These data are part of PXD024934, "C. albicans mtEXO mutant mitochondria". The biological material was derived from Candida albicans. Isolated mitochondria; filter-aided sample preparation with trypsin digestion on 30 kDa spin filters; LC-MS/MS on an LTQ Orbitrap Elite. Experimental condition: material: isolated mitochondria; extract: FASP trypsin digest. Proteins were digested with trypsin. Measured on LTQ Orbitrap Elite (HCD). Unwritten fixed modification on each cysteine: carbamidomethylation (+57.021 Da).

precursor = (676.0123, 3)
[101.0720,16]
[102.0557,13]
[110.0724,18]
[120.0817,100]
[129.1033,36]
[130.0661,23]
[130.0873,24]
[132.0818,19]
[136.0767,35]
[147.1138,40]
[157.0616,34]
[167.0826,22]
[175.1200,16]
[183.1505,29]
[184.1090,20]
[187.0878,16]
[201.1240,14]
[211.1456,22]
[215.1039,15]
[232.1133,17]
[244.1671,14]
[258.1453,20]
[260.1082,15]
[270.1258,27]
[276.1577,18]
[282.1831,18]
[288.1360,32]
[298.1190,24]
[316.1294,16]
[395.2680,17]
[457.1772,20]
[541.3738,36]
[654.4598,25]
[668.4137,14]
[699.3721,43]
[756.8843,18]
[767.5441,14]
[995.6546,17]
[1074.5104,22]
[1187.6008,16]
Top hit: EWVVDPIIAQSETFIEK with a sodium ion in place of a proton (+21.982 Da); the site is not settled [40%]; none of these [60%]
Neutral mass: 2025.015 Da
Fragment annotation:
[101.0720,16] <immonium Q>
[102.0557,13] <a1>
[110.0724,18] <none>
[120.0817,100] <immonium F>
[129.1033,36] <y1-H2O>
[130.0661,23] <y2-NH3++>
[130.0873,24] <y1-NH3>
[132.0818,19] <none>
[136.0767,35] <none>
[147.1138,40] <y1>
[157.0616,34] <none>
[167.0826,22] <none>
[175.1200,16] <none>
[183.1505,29] <internal PI-CO>
[184.1090,20] <none>
[187.0878,16] <none>
[201.1240,14] <none>
[211.1456,22] <internal PI>
[215.1039,15] <internal VD>
[232.1133,17] <none>
[244.1671,14] <none>
[258.1453,20] <y2-H2O>
[260.1082,15] <none>
[270.1258,27] <none>
[276.1577,18] <y2>
[282.1831,18] <none>
[288.1360,32] <a2>
[298.1190,24] <b2-H2O>
[316.1294,16] <b2>
[395.2680,17] <internal PIIA>
[457.1772,20] <none>
[541.3738,36] <none>
[654.4598,25] <none>
[668.4137,14] <none>
[699.3721,43] <y12++>
[756.8843,18] <y13++>
[767.5441,14] <none>
[995.6546,17] <none>
[1074.5104,22] <y9>
[1187.6008,16] <y10>